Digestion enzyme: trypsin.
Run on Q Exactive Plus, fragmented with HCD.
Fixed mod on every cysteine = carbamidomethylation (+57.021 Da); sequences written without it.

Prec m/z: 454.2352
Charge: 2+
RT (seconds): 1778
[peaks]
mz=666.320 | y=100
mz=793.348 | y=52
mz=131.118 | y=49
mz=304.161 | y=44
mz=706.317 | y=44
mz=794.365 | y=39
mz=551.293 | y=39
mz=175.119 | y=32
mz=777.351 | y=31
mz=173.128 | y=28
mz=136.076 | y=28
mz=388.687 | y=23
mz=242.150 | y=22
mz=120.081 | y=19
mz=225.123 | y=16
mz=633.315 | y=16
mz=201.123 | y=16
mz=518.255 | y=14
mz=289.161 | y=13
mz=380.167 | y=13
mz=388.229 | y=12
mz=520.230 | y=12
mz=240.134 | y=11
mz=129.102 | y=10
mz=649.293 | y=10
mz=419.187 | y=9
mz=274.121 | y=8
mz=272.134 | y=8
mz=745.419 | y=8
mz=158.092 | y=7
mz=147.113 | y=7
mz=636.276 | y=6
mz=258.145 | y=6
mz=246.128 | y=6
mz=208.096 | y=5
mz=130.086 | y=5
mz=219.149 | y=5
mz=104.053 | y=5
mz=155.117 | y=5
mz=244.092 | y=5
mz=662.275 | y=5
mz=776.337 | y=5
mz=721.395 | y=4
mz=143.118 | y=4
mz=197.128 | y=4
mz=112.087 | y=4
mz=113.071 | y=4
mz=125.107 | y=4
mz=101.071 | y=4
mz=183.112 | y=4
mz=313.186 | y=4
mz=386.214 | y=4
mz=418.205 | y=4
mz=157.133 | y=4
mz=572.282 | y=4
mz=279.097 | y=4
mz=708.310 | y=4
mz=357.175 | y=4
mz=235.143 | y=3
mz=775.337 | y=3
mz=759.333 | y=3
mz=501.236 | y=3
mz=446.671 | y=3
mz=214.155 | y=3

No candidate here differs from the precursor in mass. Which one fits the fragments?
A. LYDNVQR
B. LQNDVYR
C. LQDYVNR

C fits best.

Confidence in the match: 99%
Peak identities:
- 175.119: y1
- 289.161: y2
- 388.229: y3
- 551.293: y4
- 666.320: y5
- 242.150: b2
- 357.175: b3
- 158.092: y1-NH3
- 272.134: y2-NH3
- 649.293: y5-NH3
- 777.351: y6-NH3
- 388.687: y6-H2O++
- 225.123: b2-NH3
- 214.155: a2
- 244.092: int. QD
- 279.097: int. DY
- 101.071: immonium Q
- 112.087: immonium R-NH3
- 136.076: immonium Y